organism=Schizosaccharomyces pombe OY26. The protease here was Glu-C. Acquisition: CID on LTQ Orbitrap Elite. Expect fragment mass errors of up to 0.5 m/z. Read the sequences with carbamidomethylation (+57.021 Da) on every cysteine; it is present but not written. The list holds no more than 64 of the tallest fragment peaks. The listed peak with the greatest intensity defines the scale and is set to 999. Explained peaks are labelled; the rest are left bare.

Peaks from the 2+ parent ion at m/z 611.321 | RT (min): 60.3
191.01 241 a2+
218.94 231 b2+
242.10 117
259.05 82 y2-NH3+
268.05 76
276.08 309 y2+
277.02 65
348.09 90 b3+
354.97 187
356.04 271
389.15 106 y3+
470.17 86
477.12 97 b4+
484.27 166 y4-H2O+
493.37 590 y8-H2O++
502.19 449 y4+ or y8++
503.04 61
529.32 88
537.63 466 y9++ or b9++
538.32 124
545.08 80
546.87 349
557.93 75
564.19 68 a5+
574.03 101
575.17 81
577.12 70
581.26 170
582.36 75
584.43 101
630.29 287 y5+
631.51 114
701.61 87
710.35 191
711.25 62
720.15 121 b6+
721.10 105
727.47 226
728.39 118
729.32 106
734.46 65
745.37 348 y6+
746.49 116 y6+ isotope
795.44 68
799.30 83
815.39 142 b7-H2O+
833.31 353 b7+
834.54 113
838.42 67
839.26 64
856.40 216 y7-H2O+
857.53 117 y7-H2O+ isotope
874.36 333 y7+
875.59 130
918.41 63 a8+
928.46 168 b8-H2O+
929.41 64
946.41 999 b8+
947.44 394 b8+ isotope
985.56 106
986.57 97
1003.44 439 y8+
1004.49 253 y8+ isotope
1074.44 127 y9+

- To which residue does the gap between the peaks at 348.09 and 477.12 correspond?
  Peak-to-peak difference 129.03; matches glutamate (E), residue mass 129.04.

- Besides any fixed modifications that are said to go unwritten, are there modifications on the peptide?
  No reportable modification.

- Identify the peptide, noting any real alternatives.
  FAEEDKILKE (near certain, 99%)

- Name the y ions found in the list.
  y2, y3, y5, y6, y7, y8 and y9.